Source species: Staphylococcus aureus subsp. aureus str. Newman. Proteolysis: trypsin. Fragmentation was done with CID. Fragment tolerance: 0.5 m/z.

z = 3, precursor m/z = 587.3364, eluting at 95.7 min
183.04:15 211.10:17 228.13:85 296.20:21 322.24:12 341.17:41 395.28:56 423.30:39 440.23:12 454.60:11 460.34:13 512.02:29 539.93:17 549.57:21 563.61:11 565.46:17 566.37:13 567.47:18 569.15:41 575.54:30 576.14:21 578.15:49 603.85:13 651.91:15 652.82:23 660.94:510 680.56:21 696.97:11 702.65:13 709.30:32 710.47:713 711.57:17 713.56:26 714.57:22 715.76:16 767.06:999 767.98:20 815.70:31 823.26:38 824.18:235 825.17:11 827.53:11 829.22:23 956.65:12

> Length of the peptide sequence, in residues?
A total of 15 residues.

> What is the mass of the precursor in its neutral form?
It is 1758.987 Da, since (m/z − 1.00728) × 3 gives that value.

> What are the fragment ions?
680.56 y5, 660.94 y11²⁺, 710.47 y12²⁺, 767.06 y13²⁺, 824.18 y14²⁺, 228.13 b2, 341.17 b3, 423.30 b4-NH3

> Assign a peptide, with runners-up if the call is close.
LNIVNQGLLDPEK(+8)YK(+8)
Conf.: very strong
Other possibilities: none in contention

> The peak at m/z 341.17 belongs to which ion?
It is b3 at m/z 341.17: the first 3 residues (LNI), charge 1+.

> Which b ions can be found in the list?
b2 and b3.

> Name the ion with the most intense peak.
m/z 767.06 corresponds to y13²⁺, i.e. the last 13 residues (IVNQGLLDPEKYK), charge 2+.